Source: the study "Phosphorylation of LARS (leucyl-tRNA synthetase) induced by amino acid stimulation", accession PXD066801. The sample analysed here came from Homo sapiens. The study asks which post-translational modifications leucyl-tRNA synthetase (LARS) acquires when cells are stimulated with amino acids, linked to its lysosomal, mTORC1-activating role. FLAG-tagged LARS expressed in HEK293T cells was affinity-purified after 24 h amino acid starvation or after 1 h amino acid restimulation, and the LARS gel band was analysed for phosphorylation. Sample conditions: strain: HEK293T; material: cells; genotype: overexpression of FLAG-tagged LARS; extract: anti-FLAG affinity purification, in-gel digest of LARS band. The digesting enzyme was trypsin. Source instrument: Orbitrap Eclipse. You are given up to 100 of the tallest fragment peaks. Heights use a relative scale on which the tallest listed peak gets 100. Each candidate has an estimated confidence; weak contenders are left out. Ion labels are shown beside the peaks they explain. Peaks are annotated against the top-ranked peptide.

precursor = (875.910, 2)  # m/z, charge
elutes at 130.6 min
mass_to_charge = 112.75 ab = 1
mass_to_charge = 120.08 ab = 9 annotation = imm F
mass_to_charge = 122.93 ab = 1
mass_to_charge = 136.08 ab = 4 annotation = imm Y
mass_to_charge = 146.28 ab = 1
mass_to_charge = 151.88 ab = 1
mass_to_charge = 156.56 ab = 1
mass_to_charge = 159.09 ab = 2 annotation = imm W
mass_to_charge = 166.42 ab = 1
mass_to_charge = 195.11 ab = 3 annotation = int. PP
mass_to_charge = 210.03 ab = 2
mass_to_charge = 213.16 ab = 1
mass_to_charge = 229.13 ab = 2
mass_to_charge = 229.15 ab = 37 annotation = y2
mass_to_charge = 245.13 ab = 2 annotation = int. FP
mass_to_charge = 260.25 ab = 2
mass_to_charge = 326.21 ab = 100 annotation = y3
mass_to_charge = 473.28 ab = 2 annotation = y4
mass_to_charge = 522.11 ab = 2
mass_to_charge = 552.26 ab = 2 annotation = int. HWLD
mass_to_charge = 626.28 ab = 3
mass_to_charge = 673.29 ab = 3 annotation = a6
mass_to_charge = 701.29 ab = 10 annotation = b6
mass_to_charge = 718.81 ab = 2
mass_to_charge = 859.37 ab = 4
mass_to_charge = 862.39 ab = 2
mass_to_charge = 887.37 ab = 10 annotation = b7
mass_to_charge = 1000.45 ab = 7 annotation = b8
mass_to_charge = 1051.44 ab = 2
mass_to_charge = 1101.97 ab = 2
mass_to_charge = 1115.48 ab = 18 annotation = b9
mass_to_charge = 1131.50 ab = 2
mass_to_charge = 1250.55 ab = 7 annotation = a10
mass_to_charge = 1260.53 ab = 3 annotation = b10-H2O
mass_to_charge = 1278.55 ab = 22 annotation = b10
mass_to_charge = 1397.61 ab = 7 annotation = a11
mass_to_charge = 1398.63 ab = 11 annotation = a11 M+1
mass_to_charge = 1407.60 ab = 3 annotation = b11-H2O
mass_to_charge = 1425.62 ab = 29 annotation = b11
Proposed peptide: FSEAEHWLDYFPPL
Chance of being right: 99%
Could also be: none
Mods: none
Calculated mass: 1749.8039 Da
Source protein: Leucine--tRNA ligase, cytoplasmic (LARS1, Q9P2J5)
Location: 174-187
Neutral mass: 1749.805 Da